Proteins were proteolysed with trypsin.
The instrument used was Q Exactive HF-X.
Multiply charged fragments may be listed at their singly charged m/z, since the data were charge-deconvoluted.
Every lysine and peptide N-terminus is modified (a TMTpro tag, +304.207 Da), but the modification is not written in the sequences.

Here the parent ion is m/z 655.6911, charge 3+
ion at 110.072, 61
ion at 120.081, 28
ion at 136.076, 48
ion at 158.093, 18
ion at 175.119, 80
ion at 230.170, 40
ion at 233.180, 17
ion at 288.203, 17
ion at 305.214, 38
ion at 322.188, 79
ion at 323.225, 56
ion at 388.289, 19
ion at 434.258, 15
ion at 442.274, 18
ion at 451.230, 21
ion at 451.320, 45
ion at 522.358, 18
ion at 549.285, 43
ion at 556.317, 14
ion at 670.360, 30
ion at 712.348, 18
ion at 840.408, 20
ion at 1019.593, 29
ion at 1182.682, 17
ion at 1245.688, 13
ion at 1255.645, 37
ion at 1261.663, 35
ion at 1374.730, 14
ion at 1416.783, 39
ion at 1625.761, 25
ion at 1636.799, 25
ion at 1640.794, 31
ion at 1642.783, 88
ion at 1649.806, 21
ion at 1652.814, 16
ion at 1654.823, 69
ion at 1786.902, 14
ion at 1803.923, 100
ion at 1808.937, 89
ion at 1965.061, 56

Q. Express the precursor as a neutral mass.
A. First m/z − 1.00728, then × 3: 1964.051 Da.

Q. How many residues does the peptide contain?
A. Residues: 11.

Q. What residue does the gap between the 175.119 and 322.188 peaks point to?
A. The gap equals 147.069 and corresponds to phenylalanine (F), which has a residue mass of 147.068.

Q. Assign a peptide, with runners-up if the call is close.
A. EDYAGLKEEFR [very high]

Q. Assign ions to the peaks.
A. y1 (175.119); y2 (322.188); precursor (1965.061); immonium Y (136.076); b2 (549.285); y9 (1416.783); cleaved tag (305.214); immonium F (120.081); y3 (451.230); b5 (840.408); b3 (712.348); y1-NH3 (158.093); y7 (1182.682); b1 (434.258)

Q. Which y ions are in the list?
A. y1, y2, y3, y7 and y9.